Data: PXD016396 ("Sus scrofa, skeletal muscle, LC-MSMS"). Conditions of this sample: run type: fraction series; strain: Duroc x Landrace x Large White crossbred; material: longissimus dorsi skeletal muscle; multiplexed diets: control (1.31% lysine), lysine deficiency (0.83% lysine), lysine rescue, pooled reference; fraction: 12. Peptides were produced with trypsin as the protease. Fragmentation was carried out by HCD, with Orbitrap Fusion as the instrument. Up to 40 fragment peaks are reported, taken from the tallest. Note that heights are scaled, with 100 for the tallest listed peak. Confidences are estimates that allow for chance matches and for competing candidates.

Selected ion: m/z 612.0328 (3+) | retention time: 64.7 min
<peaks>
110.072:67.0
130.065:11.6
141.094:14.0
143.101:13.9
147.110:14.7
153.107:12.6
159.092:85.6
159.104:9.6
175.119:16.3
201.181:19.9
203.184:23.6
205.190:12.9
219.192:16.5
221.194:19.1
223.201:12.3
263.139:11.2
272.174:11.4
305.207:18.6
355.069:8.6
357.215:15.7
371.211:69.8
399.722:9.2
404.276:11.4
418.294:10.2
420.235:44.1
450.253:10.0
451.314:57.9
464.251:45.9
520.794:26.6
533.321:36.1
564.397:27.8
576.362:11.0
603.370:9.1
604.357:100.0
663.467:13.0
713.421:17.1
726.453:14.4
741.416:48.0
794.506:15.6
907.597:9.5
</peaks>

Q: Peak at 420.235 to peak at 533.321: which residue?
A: Spacing 113.086 -> leucine or isoleucine (L/I), residue mass 113.084.

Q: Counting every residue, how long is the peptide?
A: Length: 10 residues.

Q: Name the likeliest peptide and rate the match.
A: [iTRAQ8plex]-DLAHWLMVLK[iTRAQ8plex], secure

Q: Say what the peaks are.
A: 110.07 is Imm-H, 159.09 is Imm-W, 371.21 is b4++, 420.24 is b1, 451.31 is y1, 464.25 is b5++, 520.79 is b6++, 533.32 is b2, 564.40 is y2, 576.36 is a3, 604.36 is b3, 663.47 is y3, 713.42 is a4, 741.42 is b4, 794.51 is y4, 907.60 is y5

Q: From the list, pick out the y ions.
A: y1, y2, y3, y4 and y5.